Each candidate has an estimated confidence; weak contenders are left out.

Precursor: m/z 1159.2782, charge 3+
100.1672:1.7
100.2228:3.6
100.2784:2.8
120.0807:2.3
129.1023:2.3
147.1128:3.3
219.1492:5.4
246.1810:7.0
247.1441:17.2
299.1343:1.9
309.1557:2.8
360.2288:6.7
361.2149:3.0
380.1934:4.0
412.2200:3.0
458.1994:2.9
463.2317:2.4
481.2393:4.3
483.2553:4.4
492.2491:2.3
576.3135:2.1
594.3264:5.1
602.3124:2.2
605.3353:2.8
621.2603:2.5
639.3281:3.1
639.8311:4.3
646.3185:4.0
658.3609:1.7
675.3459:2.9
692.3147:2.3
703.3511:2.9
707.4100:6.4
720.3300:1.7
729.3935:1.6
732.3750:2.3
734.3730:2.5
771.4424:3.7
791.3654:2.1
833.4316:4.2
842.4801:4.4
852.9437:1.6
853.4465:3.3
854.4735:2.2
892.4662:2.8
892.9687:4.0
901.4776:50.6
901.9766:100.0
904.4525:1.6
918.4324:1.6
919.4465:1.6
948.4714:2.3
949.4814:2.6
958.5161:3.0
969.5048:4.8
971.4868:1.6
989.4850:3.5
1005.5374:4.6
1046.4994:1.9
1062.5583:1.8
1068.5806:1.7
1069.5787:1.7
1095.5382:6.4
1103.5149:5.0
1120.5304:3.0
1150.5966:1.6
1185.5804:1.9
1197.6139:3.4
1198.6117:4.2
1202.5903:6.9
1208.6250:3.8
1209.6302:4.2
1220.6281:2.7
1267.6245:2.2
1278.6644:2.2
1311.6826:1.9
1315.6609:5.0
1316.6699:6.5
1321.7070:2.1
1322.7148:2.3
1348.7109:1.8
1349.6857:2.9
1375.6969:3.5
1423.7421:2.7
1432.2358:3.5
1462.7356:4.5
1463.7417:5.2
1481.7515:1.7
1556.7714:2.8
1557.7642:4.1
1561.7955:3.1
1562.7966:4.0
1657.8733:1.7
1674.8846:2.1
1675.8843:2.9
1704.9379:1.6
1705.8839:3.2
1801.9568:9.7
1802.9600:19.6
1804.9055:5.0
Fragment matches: y1 +K 147.1128 | y2 +V 246.1810 | y3 +D 361.2149 | y4 +M 492.2491 | y5 +L 605.3353 | y6 +E 734.3730 | y7 +V 833.4316 | y8 +D 948.4714 | y9 +F 1095.5382 | y10 +I 1208.6250 | y11 +L 1321.7070 | y15 2+ 852.9437 | y16 +P 1801.9568 | y16 2+ 901.4776 | b2 +FV 247.1441 | b3 +I 360.2288 | b6 +PSN 658.3609 | b7 +L 771.4424 | b8 +A 842.4801 | b9 +Y 1005.5374 | b10 +G 1062.5583 | b12 +SA 1220.6281 | b14 +GA 1348.7109 | b16 +GG 1462.7356 | b17 +V 1561.7955 | b18 +I 1674.8846 | y1-H2O 129.1023 | y16-H2O 2+ 892.4662 | y16-NH3 2+ 892.9687 | y24-H2O 2+ 1198.6117 | b18-NH3 1657.8733 | a2 219.1492 | PSN internal 299.1343 | PPN internal 309.1557 | PPNA internal 380.1934 | IPSN internal 412.2200 | PPNAT internal 481.2393 | PSNLA internal 483.2553 | PPNATL internal 594.3264 | PSNLAY internal 646.3185 | Imm-F 120.0807 | y15 2+ M+1 853.4465 | y16 2+ M+1 901.9766 | y8 M+1 949.4814 | y10 M+1 1209.6302 | y11 M+1 1322.7148 | b16 M+1 1463.7417 | b17 M+1 1562.7966 | b18 M+1 1675.8843 | y16 M+1 1802.9600
Best match: FVIPSNLAYGSAGAGGVIPPNATLIFDVELMDVK
Conf.: 0.99
Modified residues: none
Bonds covered: 24 of 33
Protein match: Peptidyl-prolyl cis-trans isomerase (Celly_0136, F0RG11)
Taxon: Cellulophaga lytica
Observed mass: 3474.813 Da
Order not fixed by the main ion series: F1-V2, P4-N6, S11-A12, G13-A14, P20-T23

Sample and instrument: Organisms in this study: Cellulophaga lytica and Pseudosulfitobacter pseudonitzschiae. The protease used was trypsin. Instrument: Orbitrap Exploris 480; fragmentation: HCD.